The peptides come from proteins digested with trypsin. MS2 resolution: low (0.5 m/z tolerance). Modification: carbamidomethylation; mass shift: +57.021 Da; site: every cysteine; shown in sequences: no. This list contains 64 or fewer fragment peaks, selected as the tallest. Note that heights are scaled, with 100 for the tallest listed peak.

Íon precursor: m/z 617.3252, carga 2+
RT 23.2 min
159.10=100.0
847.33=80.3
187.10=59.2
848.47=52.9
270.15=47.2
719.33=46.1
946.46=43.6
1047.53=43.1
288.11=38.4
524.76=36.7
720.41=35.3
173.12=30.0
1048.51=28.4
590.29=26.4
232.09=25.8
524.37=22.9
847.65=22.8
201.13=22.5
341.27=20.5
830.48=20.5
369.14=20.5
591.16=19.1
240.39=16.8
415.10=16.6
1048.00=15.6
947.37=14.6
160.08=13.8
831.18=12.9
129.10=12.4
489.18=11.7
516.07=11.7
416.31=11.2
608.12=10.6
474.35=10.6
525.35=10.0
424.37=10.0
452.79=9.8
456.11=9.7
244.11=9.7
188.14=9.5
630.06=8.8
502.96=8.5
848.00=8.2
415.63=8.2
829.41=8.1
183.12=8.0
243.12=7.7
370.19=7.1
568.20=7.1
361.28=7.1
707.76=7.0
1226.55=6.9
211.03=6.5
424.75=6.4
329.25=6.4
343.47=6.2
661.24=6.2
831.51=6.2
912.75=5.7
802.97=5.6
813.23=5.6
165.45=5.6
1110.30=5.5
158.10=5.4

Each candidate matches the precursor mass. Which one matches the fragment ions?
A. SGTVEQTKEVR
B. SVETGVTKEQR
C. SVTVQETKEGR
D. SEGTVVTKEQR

Answer: C
Matched b and y ions per candidate: 3 for A, 5 for B, 12 for C and 2 for D.

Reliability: firm
Peak labels:
232.09: y2
361.28: y3
489.18: y4
590.29: y5
719.33: y6
847.33: y7
424.37: y7²⁺
946.46: y8
1047.53: y9
524.76: y9²⁺
187.10: b2
288.11: b3
158.10: y1-NH3
829.41: y7-H2O
270.15: b3-H2O
369.14: b4-H2O
159.10: a2
608.12: prec-H2O²⁺
947.37: y8 iso1